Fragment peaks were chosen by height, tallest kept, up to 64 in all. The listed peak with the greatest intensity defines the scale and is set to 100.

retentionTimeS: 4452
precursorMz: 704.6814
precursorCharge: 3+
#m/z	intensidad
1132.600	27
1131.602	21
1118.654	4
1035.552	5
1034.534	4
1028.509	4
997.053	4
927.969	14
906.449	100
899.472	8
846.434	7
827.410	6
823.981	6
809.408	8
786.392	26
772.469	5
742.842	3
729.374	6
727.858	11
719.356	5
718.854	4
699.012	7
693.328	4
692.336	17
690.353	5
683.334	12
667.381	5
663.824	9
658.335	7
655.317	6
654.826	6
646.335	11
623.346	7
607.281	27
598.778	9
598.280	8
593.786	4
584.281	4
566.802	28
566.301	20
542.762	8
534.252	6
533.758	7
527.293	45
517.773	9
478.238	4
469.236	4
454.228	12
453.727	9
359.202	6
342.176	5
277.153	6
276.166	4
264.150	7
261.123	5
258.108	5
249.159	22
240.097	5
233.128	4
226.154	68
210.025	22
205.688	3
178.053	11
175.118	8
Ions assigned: 175.12 y1, 359.20 y3, 527.29 y5, 264.15 y5^2, 658.34 y6, 729.37 y7, 786.39 y8, 899.47 y9, 1028.51 y10, 846.43 y15^2, 927.97 y16^2, 258.11 b2, 534.25 b4, 690.35 b5, 827.41 b6, 478.24 b7^2, 542.76 b8^2, 607.28 b9^2, 663.82 b10^2, 692.34 b11^2, 727.86 b12^2, 342.18 y3-NH3, 240.10 b2-H2O, 809.41 b6-H2O, 469.24 b7-H2O^2, 533.76 b8-H2O^2, 598.28 b9-H2O^2, 598.78 b9-NH3^2, 654.83 b10-H2O^2, 655.32 b10-NH3^2, 683.33 b11-H2O^2, 718.85 b12-H2O^2, 699.01 precursor-NH3^3, 249.16 internal-YL-CO, 277.15 internal-YL, 719.36 b12-H2O^2 M+1
Top candidate: EQYLRHQEELGAMPAPSR, probability 0.99
Modified residues: none; Calculated monoisotopic mass: 2111.0218 Da; Matched intensity: 46%; Bonds covered: 14 of 17; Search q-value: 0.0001; Precursor neutral mass: 2111.022 Da; Stretches of unproven order: E1-Q2, P14-A15, P16-S17

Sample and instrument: The study's record names Leishmania tarentolae and Trypanosoma cruzi cruzi. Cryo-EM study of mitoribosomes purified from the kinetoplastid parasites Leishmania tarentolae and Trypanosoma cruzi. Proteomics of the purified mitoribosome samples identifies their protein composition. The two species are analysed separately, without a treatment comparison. The proteins underwent trypsin digestion. The spectra were recorded on Q Exactive.